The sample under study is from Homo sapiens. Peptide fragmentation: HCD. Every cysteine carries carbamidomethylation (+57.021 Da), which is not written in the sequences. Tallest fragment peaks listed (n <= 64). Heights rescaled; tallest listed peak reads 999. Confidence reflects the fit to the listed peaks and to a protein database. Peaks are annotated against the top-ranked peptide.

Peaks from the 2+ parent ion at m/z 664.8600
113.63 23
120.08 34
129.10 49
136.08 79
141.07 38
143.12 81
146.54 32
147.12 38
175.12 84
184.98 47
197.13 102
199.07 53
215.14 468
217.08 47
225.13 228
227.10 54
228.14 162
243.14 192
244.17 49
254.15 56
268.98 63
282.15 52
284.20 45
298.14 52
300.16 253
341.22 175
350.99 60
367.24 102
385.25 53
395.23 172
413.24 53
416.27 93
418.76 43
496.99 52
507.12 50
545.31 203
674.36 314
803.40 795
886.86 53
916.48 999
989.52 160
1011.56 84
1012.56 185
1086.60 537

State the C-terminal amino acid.
It is arginine (R).

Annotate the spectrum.
y7 at 916.48 | y6 at 803.40 | y9 at 1086.60 | a2 at 215.14 | y5 at 674.36 | b3 at 300.16 | b2-18 at 225.13 | y4 at 545.31 | b2 at 243.14 | b4-18 at 395.23 | y3 at 416.27 | y8-18 at 1011.56 | y1 at 175.12 | a4 at 385.25 | b4 at 413.24 | b3-18 at 282.15 | internal-LGL at 284.20

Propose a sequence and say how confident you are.
Q[Deamidated]LGLLEEEQLR (secure, 99%)

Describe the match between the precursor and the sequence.
The error is +5.3 ppm, given a calculated m/z of 664.8564.

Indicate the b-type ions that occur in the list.
b2, b3 and b4.